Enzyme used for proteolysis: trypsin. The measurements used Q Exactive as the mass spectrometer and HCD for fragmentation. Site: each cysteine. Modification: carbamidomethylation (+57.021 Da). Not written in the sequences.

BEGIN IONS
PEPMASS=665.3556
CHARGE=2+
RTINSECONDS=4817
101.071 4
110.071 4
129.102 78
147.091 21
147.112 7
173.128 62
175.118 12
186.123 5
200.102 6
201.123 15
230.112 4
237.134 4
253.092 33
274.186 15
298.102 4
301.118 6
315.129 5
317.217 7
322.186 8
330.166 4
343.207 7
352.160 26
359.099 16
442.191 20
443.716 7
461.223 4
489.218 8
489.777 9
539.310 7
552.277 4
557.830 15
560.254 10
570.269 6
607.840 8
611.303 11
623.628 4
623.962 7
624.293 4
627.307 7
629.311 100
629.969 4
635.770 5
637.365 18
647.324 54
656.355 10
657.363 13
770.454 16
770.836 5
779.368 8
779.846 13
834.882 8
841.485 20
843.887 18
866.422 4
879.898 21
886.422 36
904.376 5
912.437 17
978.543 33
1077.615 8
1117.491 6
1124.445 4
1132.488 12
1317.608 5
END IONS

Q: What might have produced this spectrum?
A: DHVHALSAGVPAR
Est. probability: 99%

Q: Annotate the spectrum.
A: 253.092 b2, 978.543 y10, 352.160 b3, 841.485 y9, 770.454 y8, 657.363 y7, 175.118 y1, 560.254 b5, 489.777 y10^2, 322.186 int HAL, 607.840 y12^2, 1077.615 y11, 489.218 b4, 343.207 y3, 539.310 y11^2, 110.071 imm(H), 461.223 a4